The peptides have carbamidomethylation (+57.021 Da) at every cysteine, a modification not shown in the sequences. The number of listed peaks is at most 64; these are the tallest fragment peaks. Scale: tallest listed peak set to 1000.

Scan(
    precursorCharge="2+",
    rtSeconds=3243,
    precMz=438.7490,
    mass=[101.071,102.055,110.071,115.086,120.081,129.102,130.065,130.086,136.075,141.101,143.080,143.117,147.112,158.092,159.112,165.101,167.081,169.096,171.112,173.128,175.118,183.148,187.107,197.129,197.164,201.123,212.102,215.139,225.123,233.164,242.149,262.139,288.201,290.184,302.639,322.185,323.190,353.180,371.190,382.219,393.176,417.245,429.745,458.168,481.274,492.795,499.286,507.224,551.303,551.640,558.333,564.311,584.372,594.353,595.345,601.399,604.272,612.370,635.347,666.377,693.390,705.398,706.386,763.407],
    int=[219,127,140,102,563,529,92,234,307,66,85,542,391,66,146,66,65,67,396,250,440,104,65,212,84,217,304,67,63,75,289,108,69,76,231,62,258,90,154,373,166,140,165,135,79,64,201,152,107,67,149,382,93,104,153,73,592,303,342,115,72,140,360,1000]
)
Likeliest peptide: LGAAFIQ[Deamidated]R (prob. 98%)
Elemental formula: C40H65N11O11; Calculated monoisotopic mass: 875.4865 Da; Mass error: -3.5 ppm; Share of listed intensity explained: 36%; Cleavages seen: 6 of 7; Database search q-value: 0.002
Identified fragments:
imm. F 120.081
a2 143.117
y1-17 158.092
b2 171.112
y1 175.118
b3 242.149
y3 417.245
p-18^2 429.745
y4 564.311
y5 635.347
y6 706.386
y7 763.407

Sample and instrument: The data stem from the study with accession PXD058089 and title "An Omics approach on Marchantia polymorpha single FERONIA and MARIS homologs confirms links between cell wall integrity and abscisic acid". Source species: Marchantia polymorpha. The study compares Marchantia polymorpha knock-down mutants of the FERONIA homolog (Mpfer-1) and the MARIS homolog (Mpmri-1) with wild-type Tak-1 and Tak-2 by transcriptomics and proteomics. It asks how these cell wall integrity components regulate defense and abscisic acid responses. Recorded for this sample: run type: fraction series; material: thallus with rhizoids; pooled conditions: Tak-1, Tak-2, Mpfer-1, Mpmri-1; extract: strong cation exchange fractionation; fraction: SCX fraction 8. The digestion used trypsin. Spectra were recorded on Q Exactive Plus using HCD fragmentation.